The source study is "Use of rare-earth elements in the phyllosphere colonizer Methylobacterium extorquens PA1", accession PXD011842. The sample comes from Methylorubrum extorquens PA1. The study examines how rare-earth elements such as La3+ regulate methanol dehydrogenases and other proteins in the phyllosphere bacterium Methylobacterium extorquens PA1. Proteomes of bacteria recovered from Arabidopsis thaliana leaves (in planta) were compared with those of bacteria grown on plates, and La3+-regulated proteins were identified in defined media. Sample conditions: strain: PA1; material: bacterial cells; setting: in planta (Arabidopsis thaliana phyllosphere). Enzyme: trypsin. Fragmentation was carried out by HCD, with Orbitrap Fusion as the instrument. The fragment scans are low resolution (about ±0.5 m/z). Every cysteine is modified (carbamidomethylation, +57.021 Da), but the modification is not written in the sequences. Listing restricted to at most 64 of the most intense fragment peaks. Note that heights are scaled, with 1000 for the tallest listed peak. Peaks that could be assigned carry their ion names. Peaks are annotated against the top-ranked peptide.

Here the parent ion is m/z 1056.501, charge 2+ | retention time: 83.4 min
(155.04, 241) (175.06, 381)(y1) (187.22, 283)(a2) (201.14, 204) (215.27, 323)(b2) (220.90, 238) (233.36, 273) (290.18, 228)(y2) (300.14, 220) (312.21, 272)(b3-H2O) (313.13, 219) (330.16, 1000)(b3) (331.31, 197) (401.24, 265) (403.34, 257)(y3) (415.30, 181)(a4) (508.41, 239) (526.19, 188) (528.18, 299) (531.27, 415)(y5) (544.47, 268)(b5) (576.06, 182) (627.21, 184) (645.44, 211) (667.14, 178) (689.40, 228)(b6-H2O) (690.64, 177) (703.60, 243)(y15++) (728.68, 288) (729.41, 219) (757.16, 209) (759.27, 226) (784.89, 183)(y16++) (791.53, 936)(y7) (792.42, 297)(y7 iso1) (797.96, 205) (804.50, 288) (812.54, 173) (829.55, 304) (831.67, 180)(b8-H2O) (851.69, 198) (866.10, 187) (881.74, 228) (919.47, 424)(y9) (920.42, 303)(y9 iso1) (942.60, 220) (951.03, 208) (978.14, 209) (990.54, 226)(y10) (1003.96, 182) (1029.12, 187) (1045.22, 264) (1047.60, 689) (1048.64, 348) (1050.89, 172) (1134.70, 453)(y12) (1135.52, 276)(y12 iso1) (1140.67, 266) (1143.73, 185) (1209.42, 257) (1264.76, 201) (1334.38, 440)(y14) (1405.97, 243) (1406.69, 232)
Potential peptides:
  TLDITYAAESGAGAMEGALDR: very high, 99%
Chemical formula: C88H142N24O34S | Calculated monoisotopic mass: 2110.9841 Da | Bond coverage: 13 of 20 | Measured neutral mass: 2110.987 Da